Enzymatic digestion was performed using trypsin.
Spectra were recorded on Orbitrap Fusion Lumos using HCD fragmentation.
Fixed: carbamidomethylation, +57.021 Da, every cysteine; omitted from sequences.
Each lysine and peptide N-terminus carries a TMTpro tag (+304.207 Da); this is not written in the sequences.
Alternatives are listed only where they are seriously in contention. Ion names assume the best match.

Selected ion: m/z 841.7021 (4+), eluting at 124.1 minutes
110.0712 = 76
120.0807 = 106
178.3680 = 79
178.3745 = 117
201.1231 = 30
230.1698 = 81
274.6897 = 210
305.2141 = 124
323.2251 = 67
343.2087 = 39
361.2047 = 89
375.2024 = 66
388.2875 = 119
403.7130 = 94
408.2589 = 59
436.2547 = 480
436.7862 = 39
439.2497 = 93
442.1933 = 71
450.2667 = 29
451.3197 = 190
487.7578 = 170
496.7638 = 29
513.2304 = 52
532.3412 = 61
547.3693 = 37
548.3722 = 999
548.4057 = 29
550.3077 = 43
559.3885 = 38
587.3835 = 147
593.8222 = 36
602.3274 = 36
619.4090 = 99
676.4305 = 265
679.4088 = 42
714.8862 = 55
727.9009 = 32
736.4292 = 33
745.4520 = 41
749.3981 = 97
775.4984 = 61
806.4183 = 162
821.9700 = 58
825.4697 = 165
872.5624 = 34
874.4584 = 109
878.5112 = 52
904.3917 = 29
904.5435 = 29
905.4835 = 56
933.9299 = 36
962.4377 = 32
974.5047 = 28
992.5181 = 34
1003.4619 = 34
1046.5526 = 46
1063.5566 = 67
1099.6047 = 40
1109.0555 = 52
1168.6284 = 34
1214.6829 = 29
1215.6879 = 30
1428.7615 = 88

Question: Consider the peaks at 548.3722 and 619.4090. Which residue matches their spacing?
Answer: Peak-to-peak difference 71.0368; matches alanine (A), residue mass 71.0371.

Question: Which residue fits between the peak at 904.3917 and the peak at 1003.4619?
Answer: That is a gap of 99.0702, so it matches valine (V) (residue mass 99.0684).

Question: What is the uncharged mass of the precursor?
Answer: Evaluating 4 × (m/z − 1.00728) gives 3362.779 Da.

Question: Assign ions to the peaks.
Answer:
ion	m/z
imm(F)	120.0807
internal SL	201.1231
y2^2+	274.6897
intact tag	305.2141
a1	408.2589
b1	436.2547
internal PSQE	442.1933
y1	451.3197
internal PSQEA	513.2304
y2	548.3722
internal PGK	587.3835
b3-98	602.3274
y3	619.4090
y4	676.4305
internal KPSQ	745.4520
b4-98	749.3981
y5	775.4984
b5-98	806.4183
b11-98^2+	825.4697
b11^2+	874.4584
b5	904.3917
y6	904.5435
b6-98	905.4835
b7-98	992.5181
b6	1003.4619
b8-98	1063.5566

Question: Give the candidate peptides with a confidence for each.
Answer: MPS(+79.97)FGVSAPGKPSQEASLEVGAPK
Assignment confidence: 0.99

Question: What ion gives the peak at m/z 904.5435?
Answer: m/z 904.5435 is identified as y6, representing the last 6 residues (EVGAPK), charge 1+.